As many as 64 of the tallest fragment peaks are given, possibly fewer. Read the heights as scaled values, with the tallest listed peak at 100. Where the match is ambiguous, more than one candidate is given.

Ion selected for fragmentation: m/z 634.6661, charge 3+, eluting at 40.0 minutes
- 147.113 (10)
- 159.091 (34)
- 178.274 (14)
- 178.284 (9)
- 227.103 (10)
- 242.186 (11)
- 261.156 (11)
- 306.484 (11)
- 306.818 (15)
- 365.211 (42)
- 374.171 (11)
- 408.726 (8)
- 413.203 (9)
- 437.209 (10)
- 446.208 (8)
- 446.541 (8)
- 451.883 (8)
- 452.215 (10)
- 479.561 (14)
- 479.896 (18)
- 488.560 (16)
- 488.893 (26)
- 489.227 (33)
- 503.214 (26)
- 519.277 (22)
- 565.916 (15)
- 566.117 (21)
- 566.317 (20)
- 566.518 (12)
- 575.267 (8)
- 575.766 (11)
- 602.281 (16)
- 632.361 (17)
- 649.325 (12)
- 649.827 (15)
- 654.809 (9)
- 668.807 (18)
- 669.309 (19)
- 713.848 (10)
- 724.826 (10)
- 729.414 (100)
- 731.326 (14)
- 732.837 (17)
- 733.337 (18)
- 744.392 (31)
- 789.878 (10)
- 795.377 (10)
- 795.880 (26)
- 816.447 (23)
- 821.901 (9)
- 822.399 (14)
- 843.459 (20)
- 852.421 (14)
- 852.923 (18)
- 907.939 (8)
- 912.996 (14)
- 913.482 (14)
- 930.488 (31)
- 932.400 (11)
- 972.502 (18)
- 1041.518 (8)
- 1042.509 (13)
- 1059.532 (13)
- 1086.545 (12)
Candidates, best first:
1) KIPEFEVENSPLSDVAK (confident)
Modified residues: none; Mass error: -0.9 ppm; Cleavages seen: 9 of 16; Source protein: HAUS augmin-like complex subunit 6 (HAUS6, Q7Z4H7); Protein positions: 498-514; Neutral mass: 1900.976 Da; Residues whose order the peaks leave open: K1-I2, P3-E6, S13-A16
Matched peaks:
m/z 147.113: y1
m/z 242.186: b2
m/z 365.211: y7++
m/z 374.171: internal PEF
m/z 408.726: y8++
m/z 413.203: internal PLSD
m/z 503.214: internal PEFE
m/z 519.277: y5
m/z 602.281: internal PEFEV
m/z 632.361: y6
m/z 729.414: y7
m/z 731.326: internal PEFEVE
m/z 744.392: b6
m/z 816.447: y8
m/z 821.901: y15-H2O++
m/z 822.399: y15-NH3++
m/z 843.459: b7
m/z 930.488: y9
m/z 972.502: b8
m/z 1041.518: y10-H2O
m/z 1042.509: y10-NH3
m/z 1059.532: y10
m/z 1086.545: b9

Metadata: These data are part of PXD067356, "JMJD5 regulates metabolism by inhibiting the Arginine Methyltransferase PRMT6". Species in the dataset: Homo sapiens and Mus musculus. Recorded for this sample: genotype: JMJD5 wild type. The sample was digested using trypsin. Instrument and fragmentation method: Orbitrap Fusion Lumos, HCD.